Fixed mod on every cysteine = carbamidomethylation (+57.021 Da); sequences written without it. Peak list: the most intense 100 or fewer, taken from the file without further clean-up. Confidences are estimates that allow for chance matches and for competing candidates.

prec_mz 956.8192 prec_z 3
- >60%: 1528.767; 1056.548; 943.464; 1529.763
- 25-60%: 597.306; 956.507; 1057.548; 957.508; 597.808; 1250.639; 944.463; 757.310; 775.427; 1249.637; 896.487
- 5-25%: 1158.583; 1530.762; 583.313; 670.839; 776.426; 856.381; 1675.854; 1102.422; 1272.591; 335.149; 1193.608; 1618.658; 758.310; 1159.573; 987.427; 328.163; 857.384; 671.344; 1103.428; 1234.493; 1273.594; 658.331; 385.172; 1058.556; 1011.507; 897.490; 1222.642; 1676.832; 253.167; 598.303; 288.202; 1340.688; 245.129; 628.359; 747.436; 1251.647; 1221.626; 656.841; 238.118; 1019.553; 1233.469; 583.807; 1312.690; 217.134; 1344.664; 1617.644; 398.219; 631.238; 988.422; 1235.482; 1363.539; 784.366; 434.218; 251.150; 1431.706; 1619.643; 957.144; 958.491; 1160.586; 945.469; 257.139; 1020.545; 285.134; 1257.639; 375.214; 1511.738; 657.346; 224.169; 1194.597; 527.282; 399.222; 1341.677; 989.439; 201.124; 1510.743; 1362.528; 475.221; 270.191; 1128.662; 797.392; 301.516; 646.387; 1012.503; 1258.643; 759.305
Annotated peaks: y2 +LR = 288.202, y6 = 646.387, y8 +SY = 896.487, y9 +D = 1011.507, y10 +F = 1158.583, y11 +V = 1257.639, y12 +S = 1344.664, y13 +S = 1431.706, y14 +P = 1528.767, y15 +F = 1675.854, b3 +RAF = 375.214, b6 +PGE = 658.331, b9 +IGD = 943.464, b10 +L = 1056.548, b11 +H = 1193.608, b11^2 = 597.306, b12 +F = 1340.688, b12^2 = 670.839, y2-H2O = 270.191, y14-H2O = 1510.743, y14-NH3 = 1511.738, b15-H2O^2 = 797.392, int SL = 201.124, int FP-CO = 217.134, int FP = 245.129, int LH = 251.150, int HF-CO = 257.139, int HF = 285.134, int LHF = 398.219, int IGDL = 399.222, b11^2 iso1 = 597.808, b12^2 iso1 = 671.344, y8 iso1 = 897.490, b9 iso1 = 944.463, b9 iso2 = 945.469, y9 iso1 = 1012.503, b10 iso1 = 1057.548, b10 iso2 = 1058.556, y11 iso1 = 1258.643, y14 iso1 = 1529.763, y14 iso2 = 1530.762
Possible identities:
#1 RAFPGEIGDLHFPSSVFDSYTGSLLR, secure
PTMs: none
Elemental formula: C131H194N34O39
Monoisotopic mass: 2867.4242 Da
Precursor mass error: +4.0 ppm
Share of listed intensity explained: 53%
Bonds covered: 14 of 25
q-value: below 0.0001
Species: Streptomyces peucetius
Measured neutral mass: 2867.436 Da

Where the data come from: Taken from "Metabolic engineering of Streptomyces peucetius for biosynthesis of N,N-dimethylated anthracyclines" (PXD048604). Taxon: Streptomyces peucetius subsp. caesius. Protease: trypsin. Precursors were fragmented using HCD; instrument: Q Exactive HF.